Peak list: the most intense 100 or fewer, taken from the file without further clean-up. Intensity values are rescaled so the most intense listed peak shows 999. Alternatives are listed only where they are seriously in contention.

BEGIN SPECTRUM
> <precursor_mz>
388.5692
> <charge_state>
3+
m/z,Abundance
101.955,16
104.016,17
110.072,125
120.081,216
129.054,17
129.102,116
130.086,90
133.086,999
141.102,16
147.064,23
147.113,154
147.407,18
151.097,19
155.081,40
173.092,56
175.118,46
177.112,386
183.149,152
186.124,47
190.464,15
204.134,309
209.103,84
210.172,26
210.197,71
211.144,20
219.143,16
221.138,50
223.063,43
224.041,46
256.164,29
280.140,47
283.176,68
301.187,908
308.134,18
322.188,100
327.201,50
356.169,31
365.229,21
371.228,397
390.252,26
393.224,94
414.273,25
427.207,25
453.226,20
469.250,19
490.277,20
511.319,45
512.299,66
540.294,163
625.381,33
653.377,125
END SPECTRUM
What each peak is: y1 +K at 147.11, y2 +G at 204.13, y3 +P at 301.19, y3 2+ at 151.10, y4 +I at 414.27, y5 +P at 511.32, y5 2+ at 256.16, b3 +IAH at 322.19, b4 +A at 393.22, b5 +F at 540.29, b6 +L at 653.38, y1-H2O at 129.10, y1-NH3 at 130.09, y2-H2O at 186.12, y3-H2O at 283.18, a4 at 365.23, a5 at 512.30, a6 at 625.38, int(PG) at 155.08, int(LP-CO) at 183.15, int(AH) at 209.10, int(LP) at 211.14, int(AHA) at 280.14, int(HAF) at 356.17, int(AHAF) at 427.21, imm H at 110.07, imm F at 120.08
Shortlist:
1) IAHAFLPIPGK: confident
Modifications: none | Monoisotopic mass: 1162.6863 Da | Precursor mass error: -0.4 ppm | Protein match: Glycerol uptake facilitator protein (glpF, P18156) | Location: 194-204 | Precursor neutral mass: 1162.686 Da

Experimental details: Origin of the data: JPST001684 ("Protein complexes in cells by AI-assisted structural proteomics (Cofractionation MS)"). Biological source: Bacillus subtilis subsp. subtilis str. 168. The sample: strain: 168. The digesting enzyme was trypsin. The data come from Q Exactive.